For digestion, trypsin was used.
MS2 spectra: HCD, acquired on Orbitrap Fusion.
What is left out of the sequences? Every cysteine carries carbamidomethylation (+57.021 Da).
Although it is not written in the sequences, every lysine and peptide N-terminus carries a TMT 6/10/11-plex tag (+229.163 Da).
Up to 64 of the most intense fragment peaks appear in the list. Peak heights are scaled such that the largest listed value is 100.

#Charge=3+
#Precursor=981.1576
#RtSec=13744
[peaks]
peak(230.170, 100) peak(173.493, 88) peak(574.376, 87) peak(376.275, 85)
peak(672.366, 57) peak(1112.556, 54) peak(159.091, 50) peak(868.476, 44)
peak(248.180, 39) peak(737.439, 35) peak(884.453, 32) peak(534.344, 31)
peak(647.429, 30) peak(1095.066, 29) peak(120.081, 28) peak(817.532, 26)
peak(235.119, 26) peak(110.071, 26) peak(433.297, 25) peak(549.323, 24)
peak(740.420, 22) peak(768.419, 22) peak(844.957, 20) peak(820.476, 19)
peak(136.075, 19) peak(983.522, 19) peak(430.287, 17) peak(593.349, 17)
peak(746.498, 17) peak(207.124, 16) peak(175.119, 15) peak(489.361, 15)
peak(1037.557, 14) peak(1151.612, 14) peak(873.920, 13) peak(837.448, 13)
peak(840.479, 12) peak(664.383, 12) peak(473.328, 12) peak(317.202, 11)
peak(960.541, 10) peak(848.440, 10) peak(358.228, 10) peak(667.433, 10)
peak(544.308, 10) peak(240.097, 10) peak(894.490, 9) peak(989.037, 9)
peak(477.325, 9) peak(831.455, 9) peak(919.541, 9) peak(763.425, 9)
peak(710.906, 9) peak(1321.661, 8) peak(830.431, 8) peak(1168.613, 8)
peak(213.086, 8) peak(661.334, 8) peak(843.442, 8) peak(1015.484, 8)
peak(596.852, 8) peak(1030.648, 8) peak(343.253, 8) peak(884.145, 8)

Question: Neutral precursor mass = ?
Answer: Take the m/z, subtract 1.00728, multiply what remains by 3, and you get 2940.451 Da.

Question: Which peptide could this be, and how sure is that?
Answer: QWQPDVEWAEQFGGAVM(ox)YPTK
Probability: 98%

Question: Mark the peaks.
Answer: imm F (120.08); imm Y (136.08); imm W (159.09); tag ion (230.17); b1 (358.23); y1 (376.28); y2 (477.33); b2 (544.31); y3 (574.38); b3 (672.37); y4 (737.44); y5-CH4SO (820.48); b5 (884.45); y6-CH4SO (919.54); b6 (983.52); y7-NH3 (1037.56); b7 (1112.56); y9 (1168.61)

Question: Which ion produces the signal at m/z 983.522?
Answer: m/z 983.522, ion b6, the first 6 residues (QWQPDV), charge 1+.